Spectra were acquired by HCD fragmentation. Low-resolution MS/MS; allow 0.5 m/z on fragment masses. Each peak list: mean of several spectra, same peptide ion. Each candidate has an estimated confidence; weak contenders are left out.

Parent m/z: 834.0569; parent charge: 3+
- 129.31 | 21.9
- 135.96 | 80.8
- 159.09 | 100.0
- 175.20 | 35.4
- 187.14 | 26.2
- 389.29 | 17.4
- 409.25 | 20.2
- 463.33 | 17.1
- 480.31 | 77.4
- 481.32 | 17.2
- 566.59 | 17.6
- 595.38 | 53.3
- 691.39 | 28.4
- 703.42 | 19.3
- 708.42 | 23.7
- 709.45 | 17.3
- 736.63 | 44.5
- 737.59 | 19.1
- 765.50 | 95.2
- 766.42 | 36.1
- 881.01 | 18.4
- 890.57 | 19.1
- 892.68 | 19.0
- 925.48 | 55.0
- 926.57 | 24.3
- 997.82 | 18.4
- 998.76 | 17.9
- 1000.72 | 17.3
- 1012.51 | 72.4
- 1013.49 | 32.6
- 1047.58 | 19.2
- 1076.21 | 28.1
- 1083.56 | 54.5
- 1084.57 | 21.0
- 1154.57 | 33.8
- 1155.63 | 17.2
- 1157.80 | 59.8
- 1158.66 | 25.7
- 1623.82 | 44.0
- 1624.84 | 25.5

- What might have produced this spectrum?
    SVYGVSFHPDGSLAASC[Carbamidomethyl]GLDAYAR, confident

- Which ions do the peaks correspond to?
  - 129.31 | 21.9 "?"
- 135.96 | 80.8 "Imm-Y"
- 159.09 | 100.0 "a2"
- 175.20 | 35.4 "y1"
- 187.14 | 26.2 "b2"
- 389.29 | 17.4 "b4-H2O"
- 409.25 | 20.2 "y3"
- 463.33 | 17.1 "y4-NH3 or y8++"
- 480.31 | 77.4 "y4"
- 481.32 | 17.2 "y4 M+1"
- 566.59 | 17.6 "?"
- 595.38 | 53.3 "y5"
- 691.39 | 28.4 "y6-NH3"
- 703.42 | 19.3 "?"
- 708.42 | 23.7 "y6"
- 709.45 | 17.3 "?"
- 736.63 | 44.5 "?"
- 737.59 | 19.1 "?"
- 765.50 | 95.2 "y7"
- 766.42 | 36.1 "y7 M+1"
- 881.01 | 18.4 "y17++"
- 890.57 | 19.1 "?"
- 892.68 | 19.0 "?"
- 925.48 | 55.0 "y8"
- 926.57 | 24.3 "y8 M+1"
- 997.82 | 18.4 "y19++"
- 998.76 | 17.9 "?"
- 1000.72 | 17.3 "?"
- 1012.51 | 72.4 "y9"
- 1013.49 | 32.6 "y9 M+1"
- 1047.58 | 19.2 "y20++"
- 1076.21 | 28.1 "y21++"
- 1083.56 | 54.5 "y10"
- 1084.57 | 21.0 "y10 M+1"
- 1154.57 | 33.8 "y11"
- 1155.63 | 17.2 "y11 M+1"
- 1157.80 | 59.8 "y22++"
- 1158.66 | 25.7 "?"
- 1623.82 | 44.0 "y16"
- 1624.84 | 25.5 "y16 M+1"